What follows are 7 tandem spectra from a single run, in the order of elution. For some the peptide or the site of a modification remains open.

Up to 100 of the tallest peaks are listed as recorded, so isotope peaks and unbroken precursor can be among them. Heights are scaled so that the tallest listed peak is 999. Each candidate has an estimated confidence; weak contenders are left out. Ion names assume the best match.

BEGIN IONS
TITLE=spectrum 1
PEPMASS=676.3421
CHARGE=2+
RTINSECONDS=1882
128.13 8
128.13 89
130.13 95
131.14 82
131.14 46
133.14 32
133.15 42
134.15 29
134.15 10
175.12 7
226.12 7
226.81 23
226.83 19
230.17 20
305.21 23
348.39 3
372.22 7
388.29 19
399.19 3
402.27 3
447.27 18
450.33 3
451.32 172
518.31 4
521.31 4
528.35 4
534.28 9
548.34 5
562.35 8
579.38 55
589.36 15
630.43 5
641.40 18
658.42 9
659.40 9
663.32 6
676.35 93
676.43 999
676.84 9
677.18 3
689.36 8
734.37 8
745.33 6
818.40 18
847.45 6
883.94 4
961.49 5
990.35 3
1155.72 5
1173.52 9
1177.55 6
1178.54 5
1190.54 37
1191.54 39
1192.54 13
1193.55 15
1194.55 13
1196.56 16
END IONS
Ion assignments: y1 +R at 175.12, y6 at 689.36, y7 +E at 818.40, b2 +[TMTpro]-ND at 534.28, b3 +E at 663.32, b4 +A at 734.37, b5 +L at 847.45, b6 +N at 961.49, prec++ at 676.35, cleaved tag at 305.21, tag reporter at 128.13, tag reporter at 128.13, tag reporter at 130.13, tag reporter at 131.14, tag reporter at 131.14, tag reporter at 133.14, tag reporter at 133.15, tag reporter at 134.15, tag reporter at 134.15, prec++ isotope at 676.84
Shortlist:
#1 [TMTpro]-NDEALNSQ[Deamidated]R (very likely)
Modified residues: a TMTpro tag on the N-terminus and deamidation on Q8; Calculated mass: 1350.6700 Da; Matched intensity: 28%

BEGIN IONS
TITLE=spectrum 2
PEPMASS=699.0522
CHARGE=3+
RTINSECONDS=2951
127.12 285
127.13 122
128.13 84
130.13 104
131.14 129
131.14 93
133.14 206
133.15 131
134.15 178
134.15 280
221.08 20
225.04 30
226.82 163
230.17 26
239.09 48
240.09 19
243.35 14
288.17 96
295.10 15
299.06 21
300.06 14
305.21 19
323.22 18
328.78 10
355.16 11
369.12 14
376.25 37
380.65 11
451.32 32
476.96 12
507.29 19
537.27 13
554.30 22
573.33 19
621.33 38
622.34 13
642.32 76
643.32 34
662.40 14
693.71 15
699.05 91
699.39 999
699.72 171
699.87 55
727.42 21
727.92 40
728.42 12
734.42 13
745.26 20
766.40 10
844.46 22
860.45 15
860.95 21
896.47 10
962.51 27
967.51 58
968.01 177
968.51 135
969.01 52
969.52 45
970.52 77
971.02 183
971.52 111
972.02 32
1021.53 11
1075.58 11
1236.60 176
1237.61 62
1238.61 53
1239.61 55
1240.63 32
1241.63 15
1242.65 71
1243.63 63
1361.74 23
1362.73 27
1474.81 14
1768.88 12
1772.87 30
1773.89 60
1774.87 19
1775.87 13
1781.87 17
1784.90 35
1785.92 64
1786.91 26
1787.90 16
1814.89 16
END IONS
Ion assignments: y2 +P[Oxidation]R at 288.17, y5 +PQE at 642.32, y7++ +AK[TMTpro] at 573.33, y9 +SE at 1361.74, y10 +I at 1474.81, y12++ +MN at 860.45, b1 +[TMTpro]-A at 376.25, b2 +M at 507.29, b3 +N at 621.33, b4 +I at 734.42, b7 +SEA at 1021.53, b8++ +K[TMTpro] at 727.42, prec+++ at 699.05, cleaved tag at 305.21, tag reporter at 127.12, tag reporter at 127.13, tag reporter at 128.13, tag reporter at 130.13, tag reporter at 131.14, tag reporter at 131.14, tag reporter at 133.14, tag reporter at 133.15, tag reporter at 134.15, tag reporter at 134.15, b3 isotope at 622.34, y5 isotope at 643.32, y12++ isotope at 860.95
Shortlist:
#1 [TMTpro]-AMNISEAK[TMTpro]PQEP[Oxidation]R (likely)

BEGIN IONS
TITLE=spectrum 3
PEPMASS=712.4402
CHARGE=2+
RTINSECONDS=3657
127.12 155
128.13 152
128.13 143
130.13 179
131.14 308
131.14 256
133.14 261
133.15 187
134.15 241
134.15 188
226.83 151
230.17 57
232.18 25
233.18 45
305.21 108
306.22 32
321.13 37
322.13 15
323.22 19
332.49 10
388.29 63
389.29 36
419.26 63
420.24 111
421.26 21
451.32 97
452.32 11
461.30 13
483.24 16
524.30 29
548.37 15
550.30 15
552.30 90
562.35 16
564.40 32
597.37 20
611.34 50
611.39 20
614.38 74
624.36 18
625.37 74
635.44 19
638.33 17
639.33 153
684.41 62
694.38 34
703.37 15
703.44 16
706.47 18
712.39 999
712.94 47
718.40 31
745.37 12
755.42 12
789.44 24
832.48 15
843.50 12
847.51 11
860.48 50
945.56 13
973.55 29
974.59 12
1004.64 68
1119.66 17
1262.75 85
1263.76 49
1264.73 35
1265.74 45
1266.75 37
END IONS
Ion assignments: y1 +K[TMTpro] at 451.32, y2 +L at 564.40, y3 +A at 635.44, y4 +A at 706.47, y7 +GLQ at 1004.64, b1 +[TMTpro]-N[Deamidated] at 420.24, b4 +GLQ at 718.40, b5 +A at 789.44, b6 +A at 860.48, b7 +L at 973.55, a3 at 562.35, a6 at 832.48, a7 at 945.56, prec-H2O++ at 703.44, cleaved tag at 305.21, tag reporter at 127.12, tag reporter at 128.13, tag reporter at 128.13, tag reporter at 130.13, tag reporter at 131.14, tag reporter at 131.14, tag reporter at 133.14, tag reporter at 133.15, tag reporter at 134.15, tag reporter at 134.15, cleaved tag isotope at 306.22
Shortlist:
#1 [TMTpro]-N[Deamidated]GLQAALK[TMTpro] (near certain)
Modified residues: a TMTpro tag on the N-terminus, deamidation on N1 and a TMTpro tag on K8; Calculated mass: 1422.8692 Da; Matched intensity: 51%; Species: Bdellovibrio bacteriovorus

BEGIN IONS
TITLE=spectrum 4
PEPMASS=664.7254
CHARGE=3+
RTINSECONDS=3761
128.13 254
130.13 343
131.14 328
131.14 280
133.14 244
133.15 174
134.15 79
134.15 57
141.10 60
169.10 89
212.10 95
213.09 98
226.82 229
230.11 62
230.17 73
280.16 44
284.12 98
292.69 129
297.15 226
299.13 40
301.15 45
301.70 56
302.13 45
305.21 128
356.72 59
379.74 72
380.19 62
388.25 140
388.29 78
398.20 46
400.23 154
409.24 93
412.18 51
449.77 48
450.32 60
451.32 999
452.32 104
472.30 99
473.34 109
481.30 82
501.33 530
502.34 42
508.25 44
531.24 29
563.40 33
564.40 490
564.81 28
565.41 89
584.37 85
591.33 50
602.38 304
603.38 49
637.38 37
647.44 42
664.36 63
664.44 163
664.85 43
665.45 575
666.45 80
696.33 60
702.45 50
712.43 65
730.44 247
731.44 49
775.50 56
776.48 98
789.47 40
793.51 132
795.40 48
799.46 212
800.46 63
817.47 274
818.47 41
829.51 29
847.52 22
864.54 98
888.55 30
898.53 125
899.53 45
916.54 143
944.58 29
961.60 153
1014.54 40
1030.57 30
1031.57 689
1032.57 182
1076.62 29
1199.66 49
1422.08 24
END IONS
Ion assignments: y1 +K[TMTpro] at 451.32, y2 +L at 564.40, y4 +QT at 793.51, y5 +A at 864.54, y6 +P at 961.60, y6++ at 481.30, y7 +D at 1076.62, b2 +[TMTpro]-PV at 501.33, b3 +T at 602.38, b4 +Q at 730.44, b5 +S at 817.47, b6 +V at 916.54, b7 +D at 1031.57, b9 +PA at 1199.66, y3-H2O at 647.44, y4-H2O at 775.50, y4-NH3 at 776.48, y4-H2O++ at 388.25, y5-NH3 at 847.52, y6-H2O++ at 472.30, b3-H2O at 584.37, b4-H2O at 712.43, b5-H2O at 799.46, b6-H2O at 898.53, b7-NH3 at 1014.54, a2 at 473.34, a4 at 702.45, a6 at 888.55, int. PA-CO at 141.10, int. PA at 169.10, int. TQ-H2O at 212.10, int. DP at 213.09, int. TQ at 230.11, int. DPA at 284.12, int. PAQ at 297.15, int. AQT at 301.15, int. SVD at 302.13, int. PAQT at 398.20, int. DPAQ at 412.18, cleaved tag at 305.21, tag reporter at 128.13, tag reporter at 130.13, tag reporter at 131.14, tag reporter at 131.14, tag reporter at 133.14, tag reporter at 133.15, tag reporter at 134.15, tag reporter at 134.15, y1 isotope at 452.32, b2 isotope at 502.34, y2 isotope at 565.41, b3 isotope at 603.38, b4 isotope at 731.44, b5-H2O isotope at 800.46, b5 isotope at 818.47, b6-H2O isotope at 899.53, b7 isotope at 1032.57
Shortlist:
#1 [TMTpro]-PVTQSVDPAQTLK[TMTpro] (near certain)
Modified residues: a TMTpro tag on the N-terminus and a TMTpro tag on K13; Calculated mass: 1991.1548 Da; Matched intensity: 77%

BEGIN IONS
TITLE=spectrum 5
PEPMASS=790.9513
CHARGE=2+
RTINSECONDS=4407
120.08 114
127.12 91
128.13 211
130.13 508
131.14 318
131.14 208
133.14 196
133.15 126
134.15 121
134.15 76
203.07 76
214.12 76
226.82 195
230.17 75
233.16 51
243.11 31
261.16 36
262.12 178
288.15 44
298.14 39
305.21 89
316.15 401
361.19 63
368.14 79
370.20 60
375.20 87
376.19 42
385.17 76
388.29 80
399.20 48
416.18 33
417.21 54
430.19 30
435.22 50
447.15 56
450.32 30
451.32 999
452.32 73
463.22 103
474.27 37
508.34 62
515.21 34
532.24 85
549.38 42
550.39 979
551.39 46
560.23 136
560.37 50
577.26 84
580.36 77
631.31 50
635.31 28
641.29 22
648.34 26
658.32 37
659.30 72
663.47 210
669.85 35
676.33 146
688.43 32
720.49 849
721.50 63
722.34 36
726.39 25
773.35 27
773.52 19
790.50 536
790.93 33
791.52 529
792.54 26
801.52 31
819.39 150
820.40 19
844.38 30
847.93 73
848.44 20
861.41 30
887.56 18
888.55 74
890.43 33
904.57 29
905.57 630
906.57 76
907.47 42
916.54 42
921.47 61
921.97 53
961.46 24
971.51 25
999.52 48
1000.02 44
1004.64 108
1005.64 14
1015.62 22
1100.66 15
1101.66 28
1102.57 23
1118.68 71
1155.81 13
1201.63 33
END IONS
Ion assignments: y1 +K[TMTpro] at 451.32, y2 +V at 550.39, y3 +I at 663.47, y4 +G at 720.49, y6 +NA at 905.57, y7 +V at 1004.64, y8 +N at 1118.68, b2 +SD at 203.07, b3 +L at 316.15, b4 +F at 463.22, b5 +N at 577.26, b6 +V at 676.33, b8 +NA at 861.41, y6-NH3 at 888.55, y8-NH3 at 1101.66, b3-H2O at 298.14, b5-NH3 at 560.23, b6-H2O at 658.32, b6-NH3 at 659.30, b7-NH3 at 773.35, b8-NH3 at 844.38, a3 at 288.15, a4 at 435.22, a6 at 648.34, int. NV at 214.12, int. LF-CO at 233.16, int. NAG at 243.11, int. LF at 261.16, int. FN at 262.12, int. FNV at 361.19, int. LFN at 375.20, int. DLF at 376.19, int. NVNA at 399.20, int. LFNV at 474.27, immonium F at 120.08, cleaved tag at 305.21, tag reporter at 127.12, tag reporter at 128.13, tag reporter at 130.13, tag reporter at 131.14, tag reporter at 131.14, tag reporter at 133.14, tag reporter at 133.15, tag reporter at 134.15, tag reporter at 134.15, y1 isotope at 452.32, y2 isotope at 551.39, y4 isotope at 721.50, y6 isotope at 906.57, y7 isotope at 1005.64
Shortlist:
#1 SDLFNVNAGIVK[TMTpro] (near certain)
Modified residues: a TMTpro tag on K12; Calculated mass: 1579.8894 Da; Matched intensity: 71%

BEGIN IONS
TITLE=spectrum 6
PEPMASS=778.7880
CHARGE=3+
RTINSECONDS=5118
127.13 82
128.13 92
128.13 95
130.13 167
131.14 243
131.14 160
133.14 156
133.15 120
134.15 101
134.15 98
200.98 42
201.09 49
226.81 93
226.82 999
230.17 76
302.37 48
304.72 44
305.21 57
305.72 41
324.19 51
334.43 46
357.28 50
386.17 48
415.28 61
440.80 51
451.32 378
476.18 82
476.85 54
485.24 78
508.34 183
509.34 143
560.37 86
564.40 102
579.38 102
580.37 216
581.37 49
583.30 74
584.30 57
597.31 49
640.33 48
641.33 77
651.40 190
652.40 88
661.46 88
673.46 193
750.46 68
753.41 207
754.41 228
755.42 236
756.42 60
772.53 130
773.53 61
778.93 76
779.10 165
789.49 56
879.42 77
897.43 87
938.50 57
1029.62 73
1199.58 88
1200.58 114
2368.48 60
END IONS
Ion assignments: y1 +K[TMTpro] at 451.32, y2 +Q[Deamidated] at 580.37, y3 +A at 651.40, y4 +V at 750.46, y11++ at 753.41, b3 +[TMTpro]-VGV at 560.37, b4 +I at 673.46, b5 +V at 772.53, b8 +GAE at 1029.62, int. EQQ at 386.17, int. EQQV at 485.24, cleaved tag at 305.21, tag reporter at 127.13, tag reporter at 128.13, tag reporter at 128.13, tag reporter at 130.13, tag reporter at 131.14, tag reporter at 131.14, tag reporter at 133.14, tag reporter at 133.15, tag reporter at 134.15, tag reporter at 134.15, y2 isotope at 581.37, y3 isotope at 652.40, b5 isotope at 773.53
Shortlist:
#1 [TMTpro]-VGVIVGAEQQVAEVAQ[Deamidated]K[TMTpro] (near certain)
Modified residues: a TMTpro tag on the N-terminus, deamidation on Q16 and a TMTpro tag on K17; Calculated mass: 2333.3452 Da; Matched intensity: 45%

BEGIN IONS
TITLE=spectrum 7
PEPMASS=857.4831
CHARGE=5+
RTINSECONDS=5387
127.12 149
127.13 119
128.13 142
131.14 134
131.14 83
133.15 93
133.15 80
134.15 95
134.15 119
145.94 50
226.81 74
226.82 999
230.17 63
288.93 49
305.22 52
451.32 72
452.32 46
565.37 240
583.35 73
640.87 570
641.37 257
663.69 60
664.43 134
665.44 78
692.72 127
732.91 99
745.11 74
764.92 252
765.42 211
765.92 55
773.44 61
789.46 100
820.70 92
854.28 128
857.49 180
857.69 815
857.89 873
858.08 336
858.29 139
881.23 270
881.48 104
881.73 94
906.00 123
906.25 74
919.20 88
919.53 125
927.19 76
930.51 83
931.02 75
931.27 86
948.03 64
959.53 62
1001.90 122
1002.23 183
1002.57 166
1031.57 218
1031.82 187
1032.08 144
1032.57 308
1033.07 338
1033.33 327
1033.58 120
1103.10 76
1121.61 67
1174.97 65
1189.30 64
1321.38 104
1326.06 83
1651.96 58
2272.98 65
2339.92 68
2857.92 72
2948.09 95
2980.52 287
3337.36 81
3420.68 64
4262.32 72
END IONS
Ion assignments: y1 +K[TMTpro] at 451.32, y2 +N at 565.37, y3 +V at 664.43, y10++ at 764.92, y12+++ +K[TMTpro]D at 692.72, y13++ +E at 1103.10, y14+++ +I at 773.44, b5++ at 583.35, b6++ +D at 640.87, b8++ +PS at 732.91, b9++ +I at 789.46, b12++ +VFA at 948.03, b17+++ at 919.20, b19+++ +PE[Cation:Na] at 1001.90, prec^5 at 857.49, cleaved tag at 305.22, tag reporter at 127.12, tag reporter at 127.13, tag reporter at 128.13, tag reporter at 131.14, tag reporter at 131.14, tag reporter at 133.15, tag reporter at 133.15, tag reporter at 134.15, tag reporter at 134.15, y1 isotope at 452.32, b6++ isotope at 641.37, y3 isotope at 665.44, y10++ isotope at 765.42, y10++ 2nd isotope at 765.92, prec^5 isotope at 857.69, prec^5 2nd isotope at 857.89, prec^5 3rd isotope at 858.08, b17+++ isotope at 919.53, b19+++ isotope at 1002.23, b19+++ 2nd isotope at 1002.57
Shortlist:
#1 [TMTpro]-EAVEK[TMTpro]DPSIVFAAIEK[TMTpro]DPEQFIEVVNK[TMTpro] plus a sodium ion in place of a proton (+21.982 Da), site not determined (very likely)
Species: Bdellovibrio bacteriovorus

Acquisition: Enzymatic digestion was performed using trypsin. Data acquired on Orbitrap Fusion Lumos.